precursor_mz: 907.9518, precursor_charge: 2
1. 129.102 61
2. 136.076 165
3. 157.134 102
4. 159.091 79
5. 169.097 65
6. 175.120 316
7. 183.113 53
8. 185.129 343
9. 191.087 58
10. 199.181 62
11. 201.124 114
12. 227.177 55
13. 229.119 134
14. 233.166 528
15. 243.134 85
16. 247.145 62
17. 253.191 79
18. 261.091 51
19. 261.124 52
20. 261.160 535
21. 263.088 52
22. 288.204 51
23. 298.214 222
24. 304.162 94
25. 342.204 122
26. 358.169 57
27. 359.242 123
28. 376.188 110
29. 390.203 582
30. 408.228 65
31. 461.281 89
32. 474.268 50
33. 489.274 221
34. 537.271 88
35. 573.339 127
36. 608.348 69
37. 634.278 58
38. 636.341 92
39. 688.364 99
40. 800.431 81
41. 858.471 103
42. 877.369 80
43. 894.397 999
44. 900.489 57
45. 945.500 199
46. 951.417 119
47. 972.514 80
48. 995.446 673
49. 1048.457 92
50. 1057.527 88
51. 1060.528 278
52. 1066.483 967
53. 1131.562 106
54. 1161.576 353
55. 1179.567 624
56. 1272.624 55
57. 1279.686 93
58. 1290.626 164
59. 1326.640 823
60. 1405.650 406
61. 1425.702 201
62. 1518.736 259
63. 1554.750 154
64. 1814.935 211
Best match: FIEVFLATPYSNEER
ID confidence: 99%
Alternative assignments: n/a
Modifications: none; Matched intensity: 66%; Bonds covered: 10 of 14; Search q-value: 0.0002; Protein match: Ribose-5-phosphate isomerase B (rpiB2, A0ABY3Z6P0); Residues: 120-134; Taxon: Streptomyces rimosus; Observed mass: 1813.889 Da; Order taken from the database: F1-I2, P9-Y10, S11-E13
Peak annotations:
mz,ion
136.076,imm(Y)
157.134,LA-CO internal
175.120,y(1)
185.129,LA internal
201.124,EV-CO internal
229.119,EV internal
233.166,a(2)
243.134,IE internal
247.145,VF internal
261.124,PY internal
261.160,b(2)
304.162,y(2)
342.204,IEV internal
376.188,EVF internal
390.203,b(3)
489.274,b(4)
608.348,a(5)
634.278,y(5)
636.341,b(5)
877.369,y(7)-NH3
894.397,y(7)
995.446,y(8)
1066.483,y(9)
1179.567,y(10)
1326.640,y(11)
1425.702,y(12)
1554.750,y(13)

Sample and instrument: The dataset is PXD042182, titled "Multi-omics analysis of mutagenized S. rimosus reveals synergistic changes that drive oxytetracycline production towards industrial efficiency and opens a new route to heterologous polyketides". Organism of origin: Streptomyces rimosus subsp. rimosus. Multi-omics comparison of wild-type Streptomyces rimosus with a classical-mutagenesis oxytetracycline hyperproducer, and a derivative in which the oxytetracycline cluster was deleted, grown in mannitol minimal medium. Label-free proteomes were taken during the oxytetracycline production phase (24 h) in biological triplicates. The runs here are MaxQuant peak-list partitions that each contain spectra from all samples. Recorded for this sample: material: cells. Enzyme: trypsin. The spectra were recorded on Q Exactive HF. Fragment peaks have been charge-reduced to 1+ wherever their charge could be determined.